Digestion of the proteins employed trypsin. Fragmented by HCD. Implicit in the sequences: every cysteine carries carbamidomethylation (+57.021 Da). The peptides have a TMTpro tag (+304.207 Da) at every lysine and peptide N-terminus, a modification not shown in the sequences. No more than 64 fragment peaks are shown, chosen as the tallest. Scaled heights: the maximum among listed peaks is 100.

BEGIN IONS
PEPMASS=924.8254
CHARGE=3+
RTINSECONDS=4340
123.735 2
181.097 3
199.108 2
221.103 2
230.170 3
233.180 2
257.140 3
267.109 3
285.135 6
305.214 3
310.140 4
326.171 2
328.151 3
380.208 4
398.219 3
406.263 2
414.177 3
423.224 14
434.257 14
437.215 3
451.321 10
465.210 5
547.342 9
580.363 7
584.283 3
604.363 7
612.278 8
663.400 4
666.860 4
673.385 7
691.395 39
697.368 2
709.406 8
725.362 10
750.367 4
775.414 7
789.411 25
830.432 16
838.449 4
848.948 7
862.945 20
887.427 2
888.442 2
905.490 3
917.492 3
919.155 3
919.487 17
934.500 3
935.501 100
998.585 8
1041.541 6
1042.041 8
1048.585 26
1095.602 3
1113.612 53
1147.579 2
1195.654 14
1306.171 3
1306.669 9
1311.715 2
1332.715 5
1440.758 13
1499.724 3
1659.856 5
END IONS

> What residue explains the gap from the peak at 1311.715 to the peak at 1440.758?
gap=129.043; residue=glutamate (E); residue mass=129.043

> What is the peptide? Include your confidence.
{"EIGSPPLDPTEHFLPEEEK": "confident"}

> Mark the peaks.
181.10 is int(PT-H2O), 199.11 is int(PT), 257.14 is int(HF-CO), 267.11 is int(EH), 285.14 is int(HF), 305.21 is whole tag, 310.14 is int(PTE-H2O), 326.17 is int(PLD), 328.15 is int(PTE), 398.22 is int(HFL), 406.26 is a1, 414.18 is int(EHF), 423.22 is int(PPLD), 434.26 is b1, 451.32 is y1, 465.21 is int(PTEH), 547.34 is b2, 580.36 is y2, 604.36 is b3, 612.28 is int(PTEHF), 663.40 is a4, 666.86 is y8^2, 673.39 is b4-H2O, 691.40 is b4, 709.41 is y3, 725.36 is int(PTEHFL), 789.41 is b12^2, 830.43 is y11^2, 838.45 is y4, 862.95 is b13^2, 917.49 is y5-H2O, 919.16 is precursor-NH3^3, 919.49 is b14^2, 935.50 is y5, 998.59 is b7, 1041.54 is y15^2, 1042.04 is y15^2 isotope, 1048.59 is y6, 1095.60 is b8-H2O, 1113.61 is b8, 1195.65 is y7, 1311.72 is b10, 1332.72 is y8, 1440.76 is b11, 1659.86 is y11

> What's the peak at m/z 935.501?
For m/z 935.501, the assignment is y5: the last 5 residues (PEEEK), charge 1+.